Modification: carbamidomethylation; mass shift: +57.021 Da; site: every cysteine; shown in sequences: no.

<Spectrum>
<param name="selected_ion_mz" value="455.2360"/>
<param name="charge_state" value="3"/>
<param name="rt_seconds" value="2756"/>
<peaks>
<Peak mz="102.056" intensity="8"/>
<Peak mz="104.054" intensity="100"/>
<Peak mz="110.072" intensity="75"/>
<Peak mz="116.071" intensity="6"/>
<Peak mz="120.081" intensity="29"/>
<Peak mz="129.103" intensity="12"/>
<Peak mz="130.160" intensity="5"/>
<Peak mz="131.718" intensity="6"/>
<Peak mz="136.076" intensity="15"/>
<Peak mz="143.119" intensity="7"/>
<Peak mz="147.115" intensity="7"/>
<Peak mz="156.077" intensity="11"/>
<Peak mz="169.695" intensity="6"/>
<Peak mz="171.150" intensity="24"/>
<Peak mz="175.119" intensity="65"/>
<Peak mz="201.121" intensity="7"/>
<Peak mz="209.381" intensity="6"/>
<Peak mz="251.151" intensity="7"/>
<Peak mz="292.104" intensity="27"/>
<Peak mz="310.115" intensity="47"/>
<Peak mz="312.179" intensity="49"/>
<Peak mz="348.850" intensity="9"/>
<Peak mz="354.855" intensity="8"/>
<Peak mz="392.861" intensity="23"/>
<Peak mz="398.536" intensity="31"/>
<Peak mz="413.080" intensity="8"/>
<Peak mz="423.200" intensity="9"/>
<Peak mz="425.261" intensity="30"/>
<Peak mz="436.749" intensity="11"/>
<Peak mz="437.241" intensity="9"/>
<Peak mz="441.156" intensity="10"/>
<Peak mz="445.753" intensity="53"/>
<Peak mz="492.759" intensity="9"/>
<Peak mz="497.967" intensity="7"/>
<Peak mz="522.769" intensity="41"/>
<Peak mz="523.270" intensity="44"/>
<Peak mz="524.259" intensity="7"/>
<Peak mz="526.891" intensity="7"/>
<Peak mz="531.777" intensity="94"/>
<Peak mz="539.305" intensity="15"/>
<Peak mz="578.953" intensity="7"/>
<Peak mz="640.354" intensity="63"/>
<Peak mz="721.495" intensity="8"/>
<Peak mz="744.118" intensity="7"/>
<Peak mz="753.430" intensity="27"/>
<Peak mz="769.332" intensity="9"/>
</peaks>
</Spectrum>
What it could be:
1. (ac)-KMGDHLTNLHR (confidence 0.95)
Chemical formula: C57H94N20O17S; Calculated monoisotopic mass: 1362.6827 Da; Explained intensity: 75%
Annotation: [(104.05, "immonium M"), (531.78, "y(9)^2"), (110.07, "immonium H"), (175.12, "y(1)"), (640.35, "y(5)"), (445.75, "y(7)^2"), (312.18, "y(2)"), (310.12, "GDH internal"), (523.27, "y(9)-17^2"), (522.77, "y(9)-18^2"), (398.54, "y(10)^3"), (425.26, "y(3)"), (753.43, "y(6)"), (539.31, "y(4)"), (436.75, "y(7)-18^2"), (441.16, "MGDH internal"), (423.20, "GDHL internal"), (437.24, "y(7)-17^2"), (354.86, "y(9)^3"), (251.15, "HL internal"), (143.12, "a(1)")]

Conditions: The sample under study is from Homo sapiens. Sample conditions: method: Q Exactive, LC-MS/MS. Proteins were proteolysed with trypsin. Precursors were fragmented using HCD.